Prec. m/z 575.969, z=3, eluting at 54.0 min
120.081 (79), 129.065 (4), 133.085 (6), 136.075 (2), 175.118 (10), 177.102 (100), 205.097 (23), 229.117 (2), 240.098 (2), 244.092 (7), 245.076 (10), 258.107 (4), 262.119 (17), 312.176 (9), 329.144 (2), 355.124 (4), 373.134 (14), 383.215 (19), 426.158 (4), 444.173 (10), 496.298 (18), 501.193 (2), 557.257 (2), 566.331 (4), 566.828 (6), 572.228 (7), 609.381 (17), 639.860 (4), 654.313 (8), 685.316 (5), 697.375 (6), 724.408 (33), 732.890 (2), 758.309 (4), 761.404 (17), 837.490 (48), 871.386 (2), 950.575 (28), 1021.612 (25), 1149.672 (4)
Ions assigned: {"a2": 177.102, "imm. F": 120.081, "y7": 837.490, "y6": 724.408, "y8": 950.575, "y9": 1021.612, "b2": 205.097, "y3": 383.215, "y4": 496.298, "y14++": 761.404, "y5": 609.381, "b3": 262.119, "internal DEQ": 373.134, "y1": 175.118, "internal DE": 245.076, "internal ADEQ": 444.173, "y2": 312.176, "internal GAD": 244.092, "y12++": 697.375, "y10-NH3++": 566.828, "internal DEQ-H2O": 355.124, "b8-H2O": 758.309, "y10": 1149.672, "internal GA": 129.065, "internal EQ": 258.107, "y11++": 639.860, "y10-H2O++": 566.331, "y13++": 732.890, "internal EQ-H2O": 240.098, "b9-H2O": 871.386, "internal ID": 229.117, "internal EQA": 329.144}
Likeliest peptide: GFGADEQAIIDILAHR
Confidence: 99%
Modifications: none
Formula: C76H120N22O24
Theoretical neutral mass: 1724.8846 Da
Explained intensity: 94%
Cleavages seen: 14 of 15
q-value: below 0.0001
Protein: Annexin (NEZAVI_LOCUS11755, A0A9P0HKE9)
Protein's organism: Nezara viridula
Order not fixed by the main ion series: G1-F2

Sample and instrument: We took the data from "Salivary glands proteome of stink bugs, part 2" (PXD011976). The sample is from Nezara viridula. Salivary gland proteomes of two phytophagous stink bugs, the invasive brown marmorated stink bug and the native southern green stink bug, were characterised by LC-MS/MS to compare salivary protein functions relevant to plant-insect interactions. This part of the dataset holds the southern green stink bug sample. Protease for the digest: trypsin. Instrument of acquisition: Q Exactive Plus.